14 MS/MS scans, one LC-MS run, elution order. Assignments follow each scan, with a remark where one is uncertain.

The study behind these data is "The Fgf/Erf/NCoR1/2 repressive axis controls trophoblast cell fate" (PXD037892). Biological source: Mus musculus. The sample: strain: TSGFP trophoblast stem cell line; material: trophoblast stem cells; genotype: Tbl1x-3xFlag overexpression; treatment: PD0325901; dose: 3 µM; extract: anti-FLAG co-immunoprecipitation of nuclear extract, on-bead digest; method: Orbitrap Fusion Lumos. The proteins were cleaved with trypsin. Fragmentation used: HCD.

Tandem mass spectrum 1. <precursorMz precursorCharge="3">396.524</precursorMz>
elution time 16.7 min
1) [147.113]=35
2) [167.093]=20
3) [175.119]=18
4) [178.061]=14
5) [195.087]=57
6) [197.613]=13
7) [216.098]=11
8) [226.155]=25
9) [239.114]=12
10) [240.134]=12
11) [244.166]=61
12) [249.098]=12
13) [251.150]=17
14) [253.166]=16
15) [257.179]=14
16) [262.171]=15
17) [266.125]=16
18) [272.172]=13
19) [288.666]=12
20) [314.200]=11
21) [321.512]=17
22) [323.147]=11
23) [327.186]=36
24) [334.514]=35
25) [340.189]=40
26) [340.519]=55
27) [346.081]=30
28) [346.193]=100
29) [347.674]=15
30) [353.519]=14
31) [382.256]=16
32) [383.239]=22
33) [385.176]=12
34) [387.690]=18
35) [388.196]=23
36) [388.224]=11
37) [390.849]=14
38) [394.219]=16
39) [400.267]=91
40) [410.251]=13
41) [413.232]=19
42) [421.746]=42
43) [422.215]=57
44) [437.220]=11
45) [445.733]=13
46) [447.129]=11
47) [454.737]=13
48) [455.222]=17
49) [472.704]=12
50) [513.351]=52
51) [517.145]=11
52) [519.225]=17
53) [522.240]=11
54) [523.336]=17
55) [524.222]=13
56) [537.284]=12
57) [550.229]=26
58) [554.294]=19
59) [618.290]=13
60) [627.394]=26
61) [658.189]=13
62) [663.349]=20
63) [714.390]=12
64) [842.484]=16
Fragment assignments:
147.113  y1
244.166  y2
400.267  y3
513.351  y4
257.179  y4++
627.394  y5
314.200  y5++
842.484  y7
421.746  y7++
327.186  y8+++
346.193  y9+++
346.081  b3
447.129  b4
472.704  b8++
226.155  y2-H2O
382.256  y3-H2O
383.239  y3-NH3
413.232  y7-NH3++
658.189  b6-NH3
390.849  parent-NH3+++
Peptide: C[Trioxidation]GHTNNLRPK, probability 0.85 or something else, probability 0.15
Modifications: trioxidation on C1; Calculated monoisotopic mass: 1186.5513 Da; Share of listed intensity explained: 44%; Backbone bonds with an ion: 9 of 9; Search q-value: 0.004

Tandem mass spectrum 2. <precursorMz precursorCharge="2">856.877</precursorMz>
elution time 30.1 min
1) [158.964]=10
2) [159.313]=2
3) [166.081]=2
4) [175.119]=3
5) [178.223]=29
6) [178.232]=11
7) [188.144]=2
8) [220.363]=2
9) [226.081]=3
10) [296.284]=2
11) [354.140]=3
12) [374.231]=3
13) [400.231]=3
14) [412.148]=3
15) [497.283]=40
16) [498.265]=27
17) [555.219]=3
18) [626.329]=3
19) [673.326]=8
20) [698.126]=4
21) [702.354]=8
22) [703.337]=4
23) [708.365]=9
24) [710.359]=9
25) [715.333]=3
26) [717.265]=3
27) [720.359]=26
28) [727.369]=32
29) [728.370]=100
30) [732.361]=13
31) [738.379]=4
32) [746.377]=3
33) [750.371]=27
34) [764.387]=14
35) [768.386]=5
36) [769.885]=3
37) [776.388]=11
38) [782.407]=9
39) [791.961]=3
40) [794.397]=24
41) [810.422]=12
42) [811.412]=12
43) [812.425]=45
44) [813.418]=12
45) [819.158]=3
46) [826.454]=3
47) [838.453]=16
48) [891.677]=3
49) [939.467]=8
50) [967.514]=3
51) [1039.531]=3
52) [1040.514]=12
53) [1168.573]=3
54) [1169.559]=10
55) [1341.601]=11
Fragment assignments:
175.119  y1
400.231  y3
497.283  y4
626.329  y5
811.412  y7
939.467  y8
1040.514  y9
1169.559  y10
1341.601  y12
226.081  b2-H2O
354.140  b3-H2O
412.148  b4-NH3
Peptide: ENQGDETQGQQ[Deamidated]PPQR, probability 0.90
Modifications: deamidation on Q11; Calculated monoisotopic mass: 1711.7398 Da; Share of listed intensity explained: 18%; Backbone bonds with an ion: 9 of 14; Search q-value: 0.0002; Protein: Y-box-binding protein 1 (Ybx1, P62960); Taxon: Mus musculus

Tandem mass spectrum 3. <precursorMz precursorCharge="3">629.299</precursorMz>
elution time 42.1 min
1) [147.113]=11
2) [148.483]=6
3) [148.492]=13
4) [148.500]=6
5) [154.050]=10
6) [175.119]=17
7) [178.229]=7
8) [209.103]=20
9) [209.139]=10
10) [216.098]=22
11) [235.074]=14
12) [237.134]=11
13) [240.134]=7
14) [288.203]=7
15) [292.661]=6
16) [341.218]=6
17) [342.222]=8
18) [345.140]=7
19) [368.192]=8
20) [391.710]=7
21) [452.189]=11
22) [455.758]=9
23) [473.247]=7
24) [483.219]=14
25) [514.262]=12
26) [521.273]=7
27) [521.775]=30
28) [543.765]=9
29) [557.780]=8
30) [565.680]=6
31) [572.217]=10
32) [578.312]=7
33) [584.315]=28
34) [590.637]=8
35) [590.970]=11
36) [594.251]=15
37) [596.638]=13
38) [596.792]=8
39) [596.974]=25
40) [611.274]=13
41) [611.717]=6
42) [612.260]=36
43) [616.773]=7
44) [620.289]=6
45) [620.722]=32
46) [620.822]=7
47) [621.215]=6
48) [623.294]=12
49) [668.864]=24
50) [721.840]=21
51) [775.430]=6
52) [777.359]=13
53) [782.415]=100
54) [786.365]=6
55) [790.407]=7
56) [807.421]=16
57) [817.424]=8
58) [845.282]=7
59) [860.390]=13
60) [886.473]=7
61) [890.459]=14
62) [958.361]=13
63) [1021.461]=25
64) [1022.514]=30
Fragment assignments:
175.119  y1
584.315  y6
292.661  y6++
782.415  y8
391.710  y8++
455.758  y9++
668.864  y13++
209.103  b2
790.407  y16-H3PO4++
452.189  b5-H3PO4
845.282  b8-H2O
958.361  b9-H2O
596.638  parent-H3PO4+++
623.294  parent-H2O+++
521.273  int PTPAPG
596.974  parent-H3PO4+++ isotope
Peptide: HASSS[Phospho]PESLKPTPAPGSR, probability 0.55 or HAS[Phospho]SSPESLKPTPAPGSR, probability 0.15 or HASS[Phospho]SPESLKPTPAPGSR, probability 0.15
The fragments leave the site open.
Protein: Serine/arginine repetitive matrix protein 2 (Srrm2, Q8BTI8); Taxon: Mus musculus

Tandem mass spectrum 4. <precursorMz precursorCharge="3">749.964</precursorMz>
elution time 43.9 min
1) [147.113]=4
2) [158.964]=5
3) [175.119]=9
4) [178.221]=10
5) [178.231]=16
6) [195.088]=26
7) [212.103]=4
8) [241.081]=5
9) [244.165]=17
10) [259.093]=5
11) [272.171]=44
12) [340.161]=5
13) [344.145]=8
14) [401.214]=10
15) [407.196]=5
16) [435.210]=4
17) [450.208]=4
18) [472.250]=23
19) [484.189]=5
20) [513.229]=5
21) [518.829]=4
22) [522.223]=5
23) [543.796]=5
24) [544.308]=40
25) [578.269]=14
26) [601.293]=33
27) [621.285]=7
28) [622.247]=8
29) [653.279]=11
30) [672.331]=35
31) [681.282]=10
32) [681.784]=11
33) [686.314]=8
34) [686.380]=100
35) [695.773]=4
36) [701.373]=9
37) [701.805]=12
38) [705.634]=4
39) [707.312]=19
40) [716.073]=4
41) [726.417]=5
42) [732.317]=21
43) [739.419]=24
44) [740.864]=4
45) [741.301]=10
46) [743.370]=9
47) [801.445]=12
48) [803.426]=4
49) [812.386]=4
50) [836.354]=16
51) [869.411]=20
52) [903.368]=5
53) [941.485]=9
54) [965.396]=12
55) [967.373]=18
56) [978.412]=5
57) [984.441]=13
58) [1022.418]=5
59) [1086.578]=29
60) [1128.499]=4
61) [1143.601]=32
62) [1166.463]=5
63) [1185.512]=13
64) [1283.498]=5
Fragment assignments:
175.119  y1
272.171  y2
401.214  y3
472.250  y4
601.293  y5
672.331  y6
743.370  y7
1283.498  y13
195.088  b2
450.208  b5
578.269  b7
707.312  b8
836.354  b9
965.396  b10
1022.418  b11
1166.463  b13
812.386  y8-H3PO4
869.411  y9-H3PO4
435.210  y9-H3PO4++
984.441  y10-H3PO4
1128.499  y12-H3PO4
1185.512  y13-H3PO4
978.412  y21-H3PO4++
241.081  int EE-H2O
259.093  int EE
513.229  int PSAGAE
Peptide: GHPSAGAEEEGGSDGS[Phospho]AAEAEPR, probability 0.99
Modifications: phosphorylation on S16; Calculated monoisotopic mass: 2246.8713 Da; Share of listed intensity explained: 41%; Backbone bonds with an ion: 15 of 22; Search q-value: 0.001; Protein: Eukaryotic translation initiation factor 3 subunit B (Eif3b, Q8JZQ9); Taxon: Mus musculus

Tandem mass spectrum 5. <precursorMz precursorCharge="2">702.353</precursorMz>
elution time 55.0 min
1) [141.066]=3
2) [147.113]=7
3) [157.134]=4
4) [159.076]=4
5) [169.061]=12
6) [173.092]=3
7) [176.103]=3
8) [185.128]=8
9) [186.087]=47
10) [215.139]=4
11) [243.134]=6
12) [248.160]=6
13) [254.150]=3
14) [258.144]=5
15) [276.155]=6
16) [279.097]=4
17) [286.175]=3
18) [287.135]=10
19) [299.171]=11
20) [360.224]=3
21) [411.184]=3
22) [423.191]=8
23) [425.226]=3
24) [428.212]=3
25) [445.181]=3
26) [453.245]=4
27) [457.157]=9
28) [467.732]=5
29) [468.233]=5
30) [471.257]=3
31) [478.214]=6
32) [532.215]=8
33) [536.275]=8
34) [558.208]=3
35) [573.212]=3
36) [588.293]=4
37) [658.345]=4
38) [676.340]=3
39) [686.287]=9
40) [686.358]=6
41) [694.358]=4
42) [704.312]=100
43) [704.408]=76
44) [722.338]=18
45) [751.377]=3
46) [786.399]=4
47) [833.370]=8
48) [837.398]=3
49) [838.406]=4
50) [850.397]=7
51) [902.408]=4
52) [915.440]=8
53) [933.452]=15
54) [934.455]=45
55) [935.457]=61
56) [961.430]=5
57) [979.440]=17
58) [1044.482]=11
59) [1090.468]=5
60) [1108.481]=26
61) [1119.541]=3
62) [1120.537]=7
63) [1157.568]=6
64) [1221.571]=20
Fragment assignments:
147.113  y1
248.160  y2
933.452  y9
185.128  b2
286.175  b3
471.257  b5
588.293  y5-NH3
915.440  y9-H2O
1044.482  y10-NH3
453.245  b5-H2O
694.358  b8-H2O
157.134  a2
Peptide: LATGQPSGSEDLTK, probability 0.70 or something else, probability 0.30

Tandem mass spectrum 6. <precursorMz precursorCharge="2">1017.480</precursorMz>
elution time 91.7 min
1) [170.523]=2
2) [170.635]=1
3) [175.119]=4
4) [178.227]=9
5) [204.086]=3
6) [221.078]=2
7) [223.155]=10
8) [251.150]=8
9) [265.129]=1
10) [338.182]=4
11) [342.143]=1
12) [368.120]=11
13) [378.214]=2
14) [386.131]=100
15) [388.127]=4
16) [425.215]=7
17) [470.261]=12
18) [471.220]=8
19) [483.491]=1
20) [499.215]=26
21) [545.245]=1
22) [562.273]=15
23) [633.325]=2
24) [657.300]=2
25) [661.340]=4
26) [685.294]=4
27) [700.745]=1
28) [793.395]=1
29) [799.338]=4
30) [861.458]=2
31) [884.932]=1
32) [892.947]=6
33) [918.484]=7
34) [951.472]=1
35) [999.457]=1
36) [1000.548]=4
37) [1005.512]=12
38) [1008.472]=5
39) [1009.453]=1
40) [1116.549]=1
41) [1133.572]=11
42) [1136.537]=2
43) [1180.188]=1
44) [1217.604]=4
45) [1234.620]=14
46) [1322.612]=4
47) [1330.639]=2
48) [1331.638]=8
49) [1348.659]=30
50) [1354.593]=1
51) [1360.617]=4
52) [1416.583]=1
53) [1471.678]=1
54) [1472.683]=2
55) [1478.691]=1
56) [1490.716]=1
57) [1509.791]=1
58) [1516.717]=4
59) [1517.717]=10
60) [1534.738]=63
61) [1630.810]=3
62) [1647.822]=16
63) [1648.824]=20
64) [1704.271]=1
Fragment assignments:
175.119  y1
338.182  y2
425.215  y3
562.273  y4
661.340  y5
861.458  y7
918.484  y8
1005.512  y9
1133.572  y10
1234.620  y11
1348.659  y12
1534.738  y13
1647.822  y14
892.947  y15++
386.131  b3
499.215  b4
685.294  b5
799.338  b6
1471.678  b13
545.245  y4-NH3
1116.549  y10-NH3
1330.639  y12-H2O
1331.638  y12-NH3
1516.717  y13-H2O
1517.717  y13-NH3
1630.810  y14-NH3
368.120  b3-H2O
1354.593  b12-H2O
221.078  a2
471.220  a4
657.300  a5
1008.472  parent-NH3++
223.155  int HI-CO
251.150  int HI
1472.683  b13 isotope
1648.824  y14 isotope
Peptide: C[Methylthio]VHIWNTQSGSLVHSYR selected as M+1, probability 0.99
Modifications: methylthio (MMTS) blocking on C1; Calculated monoisotopic mass: 2031.9407 Da; Share of listed intensity explained: 86%; Backbone bonds with an ion: 14 of 16; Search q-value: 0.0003; Protein: F-box-like/WD repeat-containing protein TBL1X (Tbl1x, Q9QXE7); Taxon: Mus musculus

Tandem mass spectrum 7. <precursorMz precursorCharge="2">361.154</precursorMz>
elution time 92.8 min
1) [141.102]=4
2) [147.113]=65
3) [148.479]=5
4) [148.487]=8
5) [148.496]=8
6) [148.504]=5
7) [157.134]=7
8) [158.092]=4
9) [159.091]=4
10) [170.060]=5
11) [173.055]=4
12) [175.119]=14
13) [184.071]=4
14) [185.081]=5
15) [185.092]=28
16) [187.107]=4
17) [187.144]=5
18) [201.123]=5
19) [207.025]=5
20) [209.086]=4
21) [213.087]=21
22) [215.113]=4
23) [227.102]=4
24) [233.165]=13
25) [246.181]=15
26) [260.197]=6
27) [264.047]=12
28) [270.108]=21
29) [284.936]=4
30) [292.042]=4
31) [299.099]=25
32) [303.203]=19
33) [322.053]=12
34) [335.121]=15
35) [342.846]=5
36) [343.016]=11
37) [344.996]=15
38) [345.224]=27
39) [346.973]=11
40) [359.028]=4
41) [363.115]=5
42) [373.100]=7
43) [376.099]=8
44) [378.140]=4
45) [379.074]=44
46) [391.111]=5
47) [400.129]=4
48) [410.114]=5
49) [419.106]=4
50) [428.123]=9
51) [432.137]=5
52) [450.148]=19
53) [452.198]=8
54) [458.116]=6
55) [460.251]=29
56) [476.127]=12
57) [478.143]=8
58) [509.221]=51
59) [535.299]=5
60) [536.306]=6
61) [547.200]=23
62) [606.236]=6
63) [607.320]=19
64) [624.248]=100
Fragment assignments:
147.113  y1
246.181  y2
303.203  y3
452.198  y4
509.221  y5
624.248  y6
213.087  b2
270.108  b3
419.106  b4
476.127  b5
606.236  y6-H2O
458.116  b5-H2O
185.092  a2
391.111  a4
173.055  int DG
207.025  int GC[Methylthio]
264.047  int GC[Methylthio]G
322.053  int DGC[Methylthio]
363.115  int GC[Methylthio]GV
379.074  int DGC[Methylthio]G
Peptide: PDGC[Methylthio]GVK, probability 0.99
Modifications: methylthio (MMTS) blocking on C4; Calculated monoisotopic mass: 720.2935 Da; Share of listed intensity explained: 54%; Backbone bonds with an ion: 6 of 6; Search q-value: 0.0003; Termini: one end was not made by the enzyme

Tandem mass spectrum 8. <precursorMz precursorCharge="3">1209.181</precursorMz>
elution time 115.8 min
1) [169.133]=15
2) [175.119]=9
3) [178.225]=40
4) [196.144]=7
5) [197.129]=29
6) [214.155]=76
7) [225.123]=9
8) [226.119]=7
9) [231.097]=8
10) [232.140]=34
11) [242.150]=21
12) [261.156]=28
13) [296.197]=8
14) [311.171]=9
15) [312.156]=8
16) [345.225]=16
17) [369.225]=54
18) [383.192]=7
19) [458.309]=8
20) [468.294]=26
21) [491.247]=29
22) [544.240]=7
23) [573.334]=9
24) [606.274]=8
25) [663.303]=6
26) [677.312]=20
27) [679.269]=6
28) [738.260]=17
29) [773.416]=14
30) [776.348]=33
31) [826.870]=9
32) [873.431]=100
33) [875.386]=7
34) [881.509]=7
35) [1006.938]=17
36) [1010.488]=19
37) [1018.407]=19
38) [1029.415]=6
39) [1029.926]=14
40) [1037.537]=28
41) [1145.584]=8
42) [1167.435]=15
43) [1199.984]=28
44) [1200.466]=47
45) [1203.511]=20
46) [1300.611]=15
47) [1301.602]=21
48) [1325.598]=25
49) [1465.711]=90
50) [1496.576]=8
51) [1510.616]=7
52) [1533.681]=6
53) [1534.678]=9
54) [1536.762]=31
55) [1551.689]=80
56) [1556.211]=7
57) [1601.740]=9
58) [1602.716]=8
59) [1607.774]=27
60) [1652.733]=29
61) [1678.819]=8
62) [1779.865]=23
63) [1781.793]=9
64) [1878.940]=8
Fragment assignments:
261.156  y2
491.247  y4
606.274  y5
677.312  y6
873.431  y8
1010.488  y9
1325.598  y12
663.303  y12++
1551.689  y14
776.348  y14++
1652.733  y15
826.870  y15++
1781.793  y16
242.150  b2
1533.681  y14-H2O
1534.678  y14-NH3
225.123  b2-NH3
311.171  b3-H2O
312.156  b3-NH3
738.260  b6-NH3
1167.435  b10-H2O
1496.576  b13-H2O
214.155  a2
169.133  int PV-CO
197.129  int PV
231.097  int TE
383.192  int PVAD
679.269  int PEGEEH
Peptide: QISYNC[Methylthio]SDLDQSNVTEETPEGEEHPVADTENK selected as M+1, probability 0.90
Modifications: methylthio (MMTS) blocking on C6; Calculated monoisotopic mass: 3623.5152 Da; Share of listed intensity explained: 48%; Backbone bonds with an ion: 11 of 31; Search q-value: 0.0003; Protein: SERPINE1 mRNA-binding protein 1 (Serbp1, Q9CY58); Taxon: Mus musculus

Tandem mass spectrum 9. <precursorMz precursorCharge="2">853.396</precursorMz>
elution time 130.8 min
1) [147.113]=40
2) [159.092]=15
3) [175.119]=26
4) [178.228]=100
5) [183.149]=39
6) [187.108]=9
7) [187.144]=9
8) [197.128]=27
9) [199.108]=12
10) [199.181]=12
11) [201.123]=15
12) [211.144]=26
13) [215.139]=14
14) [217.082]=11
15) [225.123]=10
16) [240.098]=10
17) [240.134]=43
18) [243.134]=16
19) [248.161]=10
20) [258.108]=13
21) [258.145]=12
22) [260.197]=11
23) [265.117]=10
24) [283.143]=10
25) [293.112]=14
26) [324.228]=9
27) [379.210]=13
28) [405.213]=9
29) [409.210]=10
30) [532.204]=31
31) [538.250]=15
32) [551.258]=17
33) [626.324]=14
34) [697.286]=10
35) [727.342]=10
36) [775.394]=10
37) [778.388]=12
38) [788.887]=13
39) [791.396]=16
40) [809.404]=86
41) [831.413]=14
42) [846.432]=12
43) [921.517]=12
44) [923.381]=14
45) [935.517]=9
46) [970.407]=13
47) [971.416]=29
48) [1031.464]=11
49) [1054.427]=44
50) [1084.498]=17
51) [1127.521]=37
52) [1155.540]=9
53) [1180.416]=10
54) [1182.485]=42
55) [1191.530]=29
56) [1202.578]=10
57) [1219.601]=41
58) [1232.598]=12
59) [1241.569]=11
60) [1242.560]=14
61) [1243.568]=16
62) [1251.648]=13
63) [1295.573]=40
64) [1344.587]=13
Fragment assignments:
175.119  y1
379.210  y3
551.258  y5
923.381  y8
1054.427  y9
1182.485  y10
1295.573  y11
1155.540  b10
Peptide: EAPILQMEQN[Deamidated]GDFGR, probability 0.95
Modifications: deamidation on N10; Calculated monoisotopic mass: 1704.7777 Da; Share of listed intensity explained: 16%; Backbone bonds with an ion: 7 of 14; Protein: La-related protein 4 (Larp4, Q8BWW4); Taxon: Mus musculus

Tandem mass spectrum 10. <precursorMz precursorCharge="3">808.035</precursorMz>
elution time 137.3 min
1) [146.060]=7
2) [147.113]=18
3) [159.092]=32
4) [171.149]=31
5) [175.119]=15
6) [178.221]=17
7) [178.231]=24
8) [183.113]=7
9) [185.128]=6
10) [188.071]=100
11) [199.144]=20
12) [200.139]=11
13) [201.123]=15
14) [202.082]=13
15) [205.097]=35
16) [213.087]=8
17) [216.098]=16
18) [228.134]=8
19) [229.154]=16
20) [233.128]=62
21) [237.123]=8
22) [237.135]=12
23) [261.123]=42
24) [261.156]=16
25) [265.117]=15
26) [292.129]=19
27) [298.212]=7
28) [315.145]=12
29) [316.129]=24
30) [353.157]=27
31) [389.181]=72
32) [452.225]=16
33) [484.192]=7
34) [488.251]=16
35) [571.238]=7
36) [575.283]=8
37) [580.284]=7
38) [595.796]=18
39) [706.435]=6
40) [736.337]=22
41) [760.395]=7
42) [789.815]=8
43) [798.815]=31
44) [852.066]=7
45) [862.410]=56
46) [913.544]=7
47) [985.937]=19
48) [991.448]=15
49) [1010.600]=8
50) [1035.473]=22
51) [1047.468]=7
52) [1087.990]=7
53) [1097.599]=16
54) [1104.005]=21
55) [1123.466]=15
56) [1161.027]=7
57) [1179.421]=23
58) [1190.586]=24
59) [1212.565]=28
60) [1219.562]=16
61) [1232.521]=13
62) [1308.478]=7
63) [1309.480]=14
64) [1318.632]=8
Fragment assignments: none made
Peptide: unassigned

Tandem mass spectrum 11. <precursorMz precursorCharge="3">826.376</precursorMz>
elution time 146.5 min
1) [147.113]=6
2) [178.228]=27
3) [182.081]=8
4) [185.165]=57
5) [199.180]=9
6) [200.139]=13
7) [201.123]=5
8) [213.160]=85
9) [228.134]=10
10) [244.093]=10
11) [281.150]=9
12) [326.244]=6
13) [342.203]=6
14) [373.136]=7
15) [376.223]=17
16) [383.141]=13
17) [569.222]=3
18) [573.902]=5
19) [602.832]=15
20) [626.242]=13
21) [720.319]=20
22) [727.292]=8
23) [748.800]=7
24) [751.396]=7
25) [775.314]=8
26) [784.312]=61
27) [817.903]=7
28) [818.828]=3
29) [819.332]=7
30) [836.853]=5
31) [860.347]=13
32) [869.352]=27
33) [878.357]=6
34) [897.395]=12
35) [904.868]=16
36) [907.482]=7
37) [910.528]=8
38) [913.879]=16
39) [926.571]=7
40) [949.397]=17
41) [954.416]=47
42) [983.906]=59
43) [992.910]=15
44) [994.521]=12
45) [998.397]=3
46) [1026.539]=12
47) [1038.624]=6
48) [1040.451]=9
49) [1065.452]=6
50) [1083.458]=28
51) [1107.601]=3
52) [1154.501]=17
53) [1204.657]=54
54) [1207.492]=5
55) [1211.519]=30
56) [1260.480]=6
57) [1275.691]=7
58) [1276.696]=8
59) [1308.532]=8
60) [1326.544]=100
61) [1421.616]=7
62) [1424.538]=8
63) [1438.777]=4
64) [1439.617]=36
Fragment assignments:
182.081  y1
281.150  y2
1207.492  b10
748.800  b13++
784.312  b14++
878.357  b16++
913.879  b17++
949.397  b18++
992.910  b19++
775.314  b14-H2O++
818.828  b15-H2O++
869.352  b16-H2O++
904.868  b17-H2O++
983.906  b19-H2O++
1040.451  b20-H2O++
Peptide: MYFLTAHHC[Methylthio]GMGTASTAASIVVY, probability 0.90
Modifications: methylthio (MMTS) blocking on C9; Calculated monoisotopic mass: 2476.1048 Da; Share of listed intensity explained: 25%; Backbone bonds with an ion: 9 of 22; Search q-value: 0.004; Protein: Protease 1 (P15636); Taxon: Achromobacter lyticus; Termini: one end was not made by the enzyme

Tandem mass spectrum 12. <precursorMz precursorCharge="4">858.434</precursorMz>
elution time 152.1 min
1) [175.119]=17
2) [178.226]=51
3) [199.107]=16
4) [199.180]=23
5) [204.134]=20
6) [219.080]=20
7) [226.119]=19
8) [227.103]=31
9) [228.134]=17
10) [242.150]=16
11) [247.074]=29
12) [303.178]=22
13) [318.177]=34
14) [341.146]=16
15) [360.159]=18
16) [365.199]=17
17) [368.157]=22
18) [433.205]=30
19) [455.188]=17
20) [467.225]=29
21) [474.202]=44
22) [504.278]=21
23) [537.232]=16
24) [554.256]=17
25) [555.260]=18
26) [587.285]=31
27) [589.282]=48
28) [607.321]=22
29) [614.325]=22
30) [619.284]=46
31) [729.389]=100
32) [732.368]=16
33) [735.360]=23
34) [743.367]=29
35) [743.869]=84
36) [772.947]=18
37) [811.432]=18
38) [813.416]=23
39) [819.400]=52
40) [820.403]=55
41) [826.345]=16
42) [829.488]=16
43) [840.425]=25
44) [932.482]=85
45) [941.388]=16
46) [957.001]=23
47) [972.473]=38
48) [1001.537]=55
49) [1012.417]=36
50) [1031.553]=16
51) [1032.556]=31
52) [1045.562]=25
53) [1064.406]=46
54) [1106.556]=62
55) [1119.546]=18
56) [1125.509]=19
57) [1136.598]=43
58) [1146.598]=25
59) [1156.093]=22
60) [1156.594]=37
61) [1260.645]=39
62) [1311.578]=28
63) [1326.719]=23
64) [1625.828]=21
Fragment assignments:
318.177  y3
504.278  y5
729.389  y7
365.199  y7++
972.473  y9
1119.546  y10
247.074  b2
360.159  b3
474.202  b4
587.285  b5
957.001  b18++
1106.556  b21++
1156.093  b22++
614.325  y6-H2O
840.425  y8-NH3
219.080  a2
341.146  int DQP
1156.594  b22++ isotope
Peptide: DMLNIPSSASHSLHPVLLPSDVFDQPQSVGNK selected as M+1, probability 0.90
Modifications: none; Calculated monoisotopic mass: 3428.7035 Da; Share of listed intensity explained: 30%; Backbone bonds with an ion: 11 of 31; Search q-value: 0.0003; Protein: RNA-binding region-containing protein 3 (Rnpc3, Q3UZ01); Taxon: Mus musculus

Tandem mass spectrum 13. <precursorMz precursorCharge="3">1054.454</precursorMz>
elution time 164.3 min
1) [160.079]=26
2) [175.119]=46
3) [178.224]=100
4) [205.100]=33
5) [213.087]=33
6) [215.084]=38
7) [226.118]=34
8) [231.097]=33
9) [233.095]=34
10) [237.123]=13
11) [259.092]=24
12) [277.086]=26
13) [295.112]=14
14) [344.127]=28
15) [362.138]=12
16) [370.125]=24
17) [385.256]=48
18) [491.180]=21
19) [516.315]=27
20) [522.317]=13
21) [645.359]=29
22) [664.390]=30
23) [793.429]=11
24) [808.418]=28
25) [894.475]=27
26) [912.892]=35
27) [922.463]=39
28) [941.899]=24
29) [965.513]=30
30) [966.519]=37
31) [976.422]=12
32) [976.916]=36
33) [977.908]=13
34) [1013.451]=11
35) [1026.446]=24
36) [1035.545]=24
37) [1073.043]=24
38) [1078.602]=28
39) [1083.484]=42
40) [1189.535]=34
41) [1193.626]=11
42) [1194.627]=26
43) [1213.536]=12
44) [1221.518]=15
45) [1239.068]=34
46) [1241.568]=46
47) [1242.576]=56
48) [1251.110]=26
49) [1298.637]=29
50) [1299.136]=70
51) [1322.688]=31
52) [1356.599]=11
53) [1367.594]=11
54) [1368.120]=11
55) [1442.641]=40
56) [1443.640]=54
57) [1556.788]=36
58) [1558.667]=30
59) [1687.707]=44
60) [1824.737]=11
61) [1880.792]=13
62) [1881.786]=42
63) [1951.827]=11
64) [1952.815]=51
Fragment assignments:
175.119  y1
516.315  y4
645.359  y5
808.418  y6
922.463  y7
1035.545  y8
1241.568  y10
1356.599  y11
1443.640  y12
1558.667  y13
1687.707  y14
1824.737  y15
912.892  y15++
1881.786  y16
1952.815  y17
976.916  y17++
1026.446  y18++
976.422  y25+++
233.095  b2
362.138  b3
491.180  b4
215.084  b2-H2O
344.127  b3-H2O
1189.535  b10-H2O
205.100  a2
213.087  int TE-H2O
231.097  int TE
259.092  int EE
277.086  int EM[Oxidation]
1242.576  y10 isotope
Peptide: MTEEEVEM[Oxidation]LVAGHEDSN[Deamidated]GC[Methylthio]INYEELVR selected as M+2, probability 0.90
Modifications: oxidation on M8, deamidation on N17 and methylthio (MMTS) blocking on C19; Calculated monoisotopic mass: 3158.3189 Da; Share of listed intensity explained: 51%; Backbone bonds with an ion: 18 of 26

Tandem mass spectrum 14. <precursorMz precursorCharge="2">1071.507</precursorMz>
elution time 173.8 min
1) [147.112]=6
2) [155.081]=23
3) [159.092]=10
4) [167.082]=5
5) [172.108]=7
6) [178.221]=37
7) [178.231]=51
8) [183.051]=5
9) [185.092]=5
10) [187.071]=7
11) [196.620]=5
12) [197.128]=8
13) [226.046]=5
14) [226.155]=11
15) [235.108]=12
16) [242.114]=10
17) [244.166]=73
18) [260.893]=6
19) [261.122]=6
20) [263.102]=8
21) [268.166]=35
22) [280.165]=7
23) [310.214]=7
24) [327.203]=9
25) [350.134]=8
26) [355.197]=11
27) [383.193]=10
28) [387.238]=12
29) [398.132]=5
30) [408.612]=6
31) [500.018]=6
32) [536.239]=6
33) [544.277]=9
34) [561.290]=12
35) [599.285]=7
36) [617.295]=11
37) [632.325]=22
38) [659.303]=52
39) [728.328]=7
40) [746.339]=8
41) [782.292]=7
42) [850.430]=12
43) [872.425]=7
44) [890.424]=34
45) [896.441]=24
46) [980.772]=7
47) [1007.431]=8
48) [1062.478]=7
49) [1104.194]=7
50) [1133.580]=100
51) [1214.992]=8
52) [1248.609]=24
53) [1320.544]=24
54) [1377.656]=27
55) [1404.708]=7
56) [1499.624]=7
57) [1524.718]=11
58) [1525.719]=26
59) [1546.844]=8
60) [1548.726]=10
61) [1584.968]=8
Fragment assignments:
147.112  y1
244.166  y2
561.290  y5
632.325  y6
850.430  y8
1133.580  y11
1248.609  y12
1377.656  y13
1524.718  y14
896.441  y17++
263.102  b2
350.134  b3
617.295  b6
226.155  y2-H2O
599.285  b6-H2O
235.108  a2
155.081  int PG
167.082  int SP-H2O
185.092  int SP
242.114  int SPG
268.166  int PGL
355.197  int SPGL
544.277  int PGLFE
659.303  int PGLFED
1525.719  y14 isotope
Peptide: DFSPGLFEDPSVAFATTDPK selected as M+1, probability 0.99
Modifications: none; Calculated monoisotopic mass: 2140.0001 Da; Share of listed intensity explained: 59%; Backbone bonds with an ion: 11 of 19; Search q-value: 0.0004; Protein: Retinoic acid-induced protein 1 (Rai1, Q61818); Taxon: Mus musculus